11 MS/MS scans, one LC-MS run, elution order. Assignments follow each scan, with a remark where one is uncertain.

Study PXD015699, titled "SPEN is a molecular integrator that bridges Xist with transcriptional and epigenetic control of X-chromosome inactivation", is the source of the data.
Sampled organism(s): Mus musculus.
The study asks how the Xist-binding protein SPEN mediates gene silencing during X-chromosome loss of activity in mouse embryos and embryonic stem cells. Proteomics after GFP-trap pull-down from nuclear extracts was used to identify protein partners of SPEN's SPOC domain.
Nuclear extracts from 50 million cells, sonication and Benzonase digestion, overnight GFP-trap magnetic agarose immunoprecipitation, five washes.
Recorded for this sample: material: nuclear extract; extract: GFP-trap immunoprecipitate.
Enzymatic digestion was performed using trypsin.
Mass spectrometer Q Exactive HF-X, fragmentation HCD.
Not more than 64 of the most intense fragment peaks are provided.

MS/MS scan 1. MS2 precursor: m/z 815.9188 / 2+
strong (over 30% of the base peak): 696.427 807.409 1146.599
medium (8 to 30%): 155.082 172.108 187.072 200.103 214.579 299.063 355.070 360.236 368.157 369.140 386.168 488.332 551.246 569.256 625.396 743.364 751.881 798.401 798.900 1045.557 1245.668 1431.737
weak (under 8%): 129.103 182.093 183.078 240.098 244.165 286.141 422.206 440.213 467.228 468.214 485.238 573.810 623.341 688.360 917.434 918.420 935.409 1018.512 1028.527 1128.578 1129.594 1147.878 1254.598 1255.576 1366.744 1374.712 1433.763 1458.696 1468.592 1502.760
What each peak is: precursor-17^2+ 807.409 | y10 1146.599 | y6 696.427 | internal GE 187.072 | y9 1045.557 | y3 360.236 | b4-17 369.140 | b4 386.168 | y11 1245.668 | a2 172.108 | b2 200.103 | y13 1431.737 | y14^2+ 751.881 | y4 488.332 | y5 625.396 | b4-18 368.157 | b6-17 569.256 | b2-17 183.078 | b5 485.238 | b5-18 467.228 | b5-17 468.214 | internal GEV 286.141 | b2-18 182.093 | y1-18 129.103 | b3-17 240.098 | y11^2+ 623.341 | y10^2+ 573.810 | y12 1374.712 | b9 935.409 | y10-18 1128.578 | y14 1502.760 | y9-17 1028.527
Sequence: QAGEVTYADAHKGRK
Reliability: 0.99
Other possibilities: none close
Share of listed intensity explained: 76% | Cleavages seen: 10 of 14 | Source protein: Serine/arginine-rich splicing factor 4 (Srsf4, Q8VE97) | Location: 126-140

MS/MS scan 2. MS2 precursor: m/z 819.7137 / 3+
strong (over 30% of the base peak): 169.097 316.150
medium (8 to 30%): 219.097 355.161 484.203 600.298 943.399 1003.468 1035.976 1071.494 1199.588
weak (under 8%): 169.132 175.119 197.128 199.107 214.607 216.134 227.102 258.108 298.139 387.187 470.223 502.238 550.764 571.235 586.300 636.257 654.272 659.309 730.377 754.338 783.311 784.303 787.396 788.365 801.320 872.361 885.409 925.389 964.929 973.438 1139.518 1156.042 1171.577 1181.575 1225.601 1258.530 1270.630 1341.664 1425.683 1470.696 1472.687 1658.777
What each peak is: y3 316.150 | internal AP 169.097 | b21^2+ 1071.494 | b12 1199.588 | y2 219.097 | internal PEQE 484.203 | internal PEQ 355.161 | b10 1003.468 | b20^2+ 1035.976 | b12^2+ 600.298 | y4 387.187 | internal EP 227.102 | internal PEQES 571.235 | y3-18 298.139 | b11^2+ 550.764 | internal PV-28 169.132 | b2 216.134 | b17^2+ 885.409 | b10^2+ 502.238 | internal EQ 258.108 | b8 787.396 | b7 730.377 | internal PV 197.128 | b2-17 199.107 | b12-18 1181.575 | b14 1425.683
Sequence: SKEGKEAGSEPVPEQESTEAAPAE
Reliability: 0.90
Other possibilities: none close
Share of listed intensity explained: 79% | Cleavages seen: 11 of 23 | Source protein: Pre-mRNA 3'-end-processing factor FIP1 (Fip1l1, Q9D824) | Location: 558-581

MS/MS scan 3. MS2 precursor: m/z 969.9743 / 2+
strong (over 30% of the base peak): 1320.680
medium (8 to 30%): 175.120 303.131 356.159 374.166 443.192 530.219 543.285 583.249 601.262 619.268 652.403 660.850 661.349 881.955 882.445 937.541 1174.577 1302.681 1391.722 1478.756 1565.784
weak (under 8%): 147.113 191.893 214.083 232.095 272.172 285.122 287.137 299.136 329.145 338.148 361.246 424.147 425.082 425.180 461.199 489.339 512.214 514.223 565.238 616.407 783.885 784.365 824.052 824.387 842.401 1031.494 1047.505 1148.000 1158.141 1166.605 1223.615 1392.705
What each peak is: y13 1320.680 | y13^2+ M+1 661.349 | b5 374.166 | y14 1391.722 | y8 937.541 | b6-18 443.192 | y13^2+ 660.850 | y15 1478.756 | b5-18 356.159 | y16 1565.784 | b7-18 530.219 | b8 619.268 | y13-18 1302.681 | b4 303.131 | b8-18 601.262 | y5 652.403 | y1 147.113 | y4 489.339 | y3 361.246 | internal GDGV 329.145 | b3 232.095 | y12 1223.615 | b3-18 214.083 | y11 1166.605 | internal SGAA 287.137 | b4-18 285.122 | b6 461.199
Sequence: SSGAASSAPGGGDGVEYKTLK
Reliability: 0.99
Other possibilities: none close
Share of listed intensity explained: 65% | Cleavages seen: 13 of 20 | Source protein: RNA-binding protein 15 (Rbm15, Q0VBL3) | Location: 152-172

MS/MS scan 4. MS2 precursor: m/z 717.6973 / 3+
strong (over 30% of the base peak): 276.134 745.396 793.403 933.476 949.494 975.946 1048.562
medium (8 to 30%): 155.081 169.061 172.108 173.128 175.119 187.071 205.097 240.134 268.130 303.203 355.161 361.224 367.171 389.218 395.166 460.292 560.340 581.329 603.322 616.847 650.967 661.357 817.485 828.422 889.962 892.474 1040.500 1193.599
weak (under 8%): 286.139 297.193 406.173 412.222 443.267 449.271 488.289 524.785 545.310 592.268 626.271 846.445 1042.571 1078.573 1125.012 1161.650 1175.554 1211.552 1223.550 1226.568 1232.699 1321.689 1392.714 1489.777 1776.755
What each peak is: y16^2+ 745.396 | y20^2+ 933.476 | b2 187.071 | y6 560.340 | y19^2+ 889.962 | y9 817.485 | b4-18 355.161 | b3-18 268.130 | y13 1193.599 | y3 303.203 | b2-18 169.061 | y14^2+ 661.357 | internal PAK 297.193 | y18^2+ 846.445 | y12 1078.573 | b3 286.139 | y16 1489.777 | internal PAKD 412.222 | y14 1321.689
Sequence: EGVSSTTPAKDSSSSGLGSIGVK
Reliability: 0.99
Other possibilities: none close
Share of listed intensity explained: 28% | Cleavages seen: 11 of 22 | Source protein: Splicing factor, arginine/serine-rich 19 (Scaf1, Q5U4C3) | Location: 790-812

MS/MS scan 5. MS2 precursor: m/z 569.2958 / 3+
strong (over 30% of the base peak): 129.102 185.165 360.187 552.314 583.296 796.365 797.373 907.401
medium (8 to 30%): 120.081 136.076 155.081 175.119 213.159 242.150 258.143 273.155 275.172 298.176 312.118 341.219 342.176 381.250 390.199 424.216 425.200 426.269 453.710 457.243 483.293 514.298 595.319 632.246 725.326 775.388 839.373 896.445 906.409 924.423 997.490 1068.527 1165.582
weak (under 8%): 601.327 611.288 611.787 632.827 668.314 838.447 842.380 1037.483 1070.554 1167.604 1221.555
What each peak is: y1-18 129.102 | y6 797.373 | y10^2+ 583.296 | internal LVPA 381.250 | y4 595.319 | y2-18 258.143 | imm. Y 136.076 | y8 997.490 | b4-18 424.216 | b3-17 312.118 | y10 1165.582 | y7 896.445 | b4-17 425.200 | y9 1068.527 | y11^2+ 632.827
Sequence: QAELVPATVSDYREK
Reliability: 0.99
Other possibilities: none close
Share of listed intensity explained: 33% | Cleavages seen: 7 of 14 | Source protein: Small subunit processome component 20 homolog (Utp20, Q5XG71) | Location: 681-695

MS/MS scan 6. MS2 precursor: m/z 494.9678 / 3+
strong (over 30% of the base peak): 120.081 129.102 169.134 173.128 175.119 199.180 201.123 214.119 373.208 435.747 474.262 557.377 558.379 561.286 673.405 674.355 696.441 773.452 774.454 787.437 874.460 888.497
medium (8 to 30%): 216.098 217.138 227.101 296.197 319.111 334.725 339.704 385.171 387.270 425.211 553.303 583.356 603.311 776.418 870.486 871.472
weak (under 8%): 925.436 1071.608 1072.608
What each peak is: y1-18 129.102 | y3 373.208 | b7 696.441 | a2 199.180 | y5 561.286 | b6 583.356 | y10 M+1 1072.608 | y10 1071.608
Sequence: LLGKGNIIISTPEK
Reliability: 0.90
Other possibilities: none close
Share of listed intensity explained: 21% | Cleavages seen: 5 of 13 | Source protein: U5 small nuclear ribonucleoprotein 200 kDa helicase (Snrnp200, Q6P4T2) | Location: 1418-1431

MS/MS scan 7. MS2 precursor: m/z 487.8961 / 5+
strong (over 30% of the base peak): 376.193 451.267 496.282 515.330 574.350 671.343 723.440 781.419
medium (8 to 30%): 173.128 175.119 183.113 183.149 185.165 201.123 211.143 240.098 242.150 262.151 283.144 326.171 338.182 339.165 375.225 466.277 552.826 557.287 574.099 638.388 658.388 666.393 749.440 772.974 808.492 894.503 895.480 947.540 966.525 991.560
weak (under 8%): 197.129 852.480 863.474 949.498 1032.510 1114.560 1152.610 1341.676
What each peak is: -
Sequence: no reliable match
Part of the spectrum fits: QQVLPLDSIYRK [z=3] - y3 466.277 | y5 666.393 | y6 781.419 | y7 894.503 | y8 991.560

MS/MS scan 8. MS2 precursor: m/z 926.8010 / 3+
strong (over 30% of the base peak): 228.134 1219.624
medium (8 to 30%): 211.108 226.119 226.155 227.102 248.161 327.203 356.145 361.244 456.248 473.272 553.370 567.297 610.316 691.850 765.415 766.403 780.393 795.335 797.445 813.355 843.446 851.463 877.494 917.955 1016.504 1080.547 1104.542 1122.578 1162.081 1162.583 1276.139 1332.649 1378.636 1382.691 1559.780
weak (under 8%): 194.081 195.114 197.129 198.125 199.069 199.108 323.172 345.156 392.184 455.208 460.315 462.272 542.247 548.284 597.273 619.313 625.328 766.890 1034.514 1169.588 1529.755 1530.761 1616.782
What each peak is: y11 1219.624 | b2 228.134 | y11^2+ 610.316 | y2 248.161 | y7 765.415 | b3 327.203 | y20^2+ M+1 1162.583 | b2-17 211.108 | y22^2+ 1276.139 | b13 1559.780 | y12 1382.691 | y10 1122.578 | y3 361.244 | b4 456.248 | y18^2+ 1016.504 | y19^2+ 1080.547 | y20^2+ 1162.081 | internal PE 227.102 | y12^2+ 691.850 | b13^2+ 780.393 | internal PEE 356.145 | b9 1034.514 | b5 619.313 | b11^2+ 625.328 | y14 1616.782 | y4 460.315 | internal PE-28 199.108 | y13 M+1 1530.761 | y13 1529.755 | internal PEEVS 542.247 | internal VEY 392.184
Sequence: VQVEYKGETKSFYPEEVSSMVLTK
Reliability: 0.99
Other possibilities: none close
Share of listed intensity explained: 64% | Cleavages seen: 15 of 23 | Source protein: Heat shock cognate 71 kDa protein (Hspa8, P63017) | Location: 103-126

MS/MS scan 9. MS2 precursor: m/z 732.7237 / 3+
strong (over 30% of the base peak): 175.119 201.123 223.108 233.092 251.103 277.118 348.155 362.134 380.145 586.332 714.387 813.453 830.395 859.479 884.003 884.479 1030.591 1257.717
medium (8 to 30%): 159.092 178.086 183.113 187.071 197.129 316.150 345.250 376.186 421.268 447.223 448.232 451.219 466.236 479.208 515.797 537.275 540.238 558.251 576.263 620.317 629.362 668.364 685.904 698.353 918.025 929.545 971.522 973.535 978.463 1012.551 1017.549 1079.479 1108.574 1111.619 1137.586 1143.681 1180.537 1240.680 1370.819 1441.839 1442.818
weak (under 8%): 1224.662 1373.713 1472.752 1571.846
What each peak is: a2 223.108 | b3-18 362.134 | y9 1030.591 | b2-18 233.092 | y11 1257.717 | internal FEA 348.155 | y15^2+ 859.479 | b3 380.145 | b2 251.103 | internal FE 277.118 | internal SEV 316.150 | y11^2+ 629.362 | y3 345.250 | y10 1143.681 | y8 929.545 | internal EVF 376.186 | y12^2+ 685.904 | y17^2+ 973.535 | internal VFEA 447.223 | y13 1441.839 | y11-17 1240.680 | y9^2+ 515.797
Sequence: YSEVFEAINITNNEKVVVK
Reliability: 0.99
Other possibilities: none close
Share of listed intensity explained: 51% | Cleavages seen: 10 of 18 | Source protein: Casein kinase II subunit alpha (Csnk2a1, Q60737) | Location: 50-68

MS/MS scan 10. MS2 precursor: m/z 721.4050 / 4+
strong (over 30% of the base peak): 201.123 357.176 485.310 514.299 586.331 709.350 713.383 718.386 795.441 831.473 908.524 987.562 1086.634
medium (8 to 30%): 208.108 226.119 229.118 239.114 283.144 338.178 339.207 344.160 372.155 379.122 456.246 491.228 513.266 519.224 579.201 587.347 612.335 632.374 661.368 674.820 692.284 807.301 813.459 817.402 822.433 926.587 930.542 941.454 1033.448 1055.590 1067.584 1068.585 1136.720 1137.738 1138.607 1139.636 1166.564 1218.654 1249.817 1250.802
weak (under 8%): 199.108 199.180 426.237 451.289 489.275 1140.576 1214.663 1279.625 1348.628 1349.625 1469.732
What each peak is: y20^3+ 718.386 | b2 201.123 | b10 1136.720 | b8 926.587 | y12^2+ 674.820 | b11 1249.817 | y15^2+ 817.402 | y12 M+1 1349.625 | y12 1348.628
Sequence: SLFLLRPVPILLATGGGYAGYRQYEK
Reliability: 0.60
Other possibilities: none close
Probably co-isolated: QPYFIYFPQIK [z=2] - b2 226.119 | y4 485.310 | y5 632.374 | y6 795.441 | y7 908.524 | y8 1055.590 | y9 1218.654

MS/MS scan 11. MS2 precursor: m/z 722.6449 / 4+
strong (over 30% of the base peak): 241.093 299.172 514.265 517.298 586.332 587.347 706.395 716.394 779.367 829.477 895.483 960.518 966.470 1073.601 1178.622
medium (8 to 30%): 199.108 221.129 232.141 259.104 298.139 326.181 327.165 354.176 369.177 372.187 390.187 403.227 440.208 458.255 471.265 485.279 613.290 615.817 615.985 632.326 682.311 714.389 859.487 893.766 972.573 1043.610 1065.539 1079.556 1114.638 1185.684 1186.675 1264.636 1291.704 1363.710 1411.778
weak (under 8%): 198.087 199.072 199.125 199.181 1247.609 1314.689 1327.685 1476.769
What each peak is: y5 517.298 | y14^2+ 706.395 | b3 299.172 | b11 1264.636 | y8 859.487 | y14 1411.778 | y9 972.573 | internal PEA 298.139 | y10 1043.610 | y11 1114.638 | y6 632.326 | internal PEAA 369.177 | y14^3+ 471.265 | b12 1363.710 | y12 1185.684 | b11-17 1247.609
Sequence: NAIIFRESFADVLPEAAALVKDPSVSK
Reliability: 0.90
Other possibilities: none close
Share of listed intensity explained: 28% | Cleavages seen: 11 of 26 | Source protein: Regulation of nuclear pre-mRNA domain-containing protein 2 (Rprd2, Q6NXI6) | Location: 92-118
Probably co-isolated: GNSIIMLEALERV [z=2] - b3 259.104 | b4 372.187 | y3 403.227 | y6 716.394 | y7 829.477 | y8 960.518 | y9 1073.601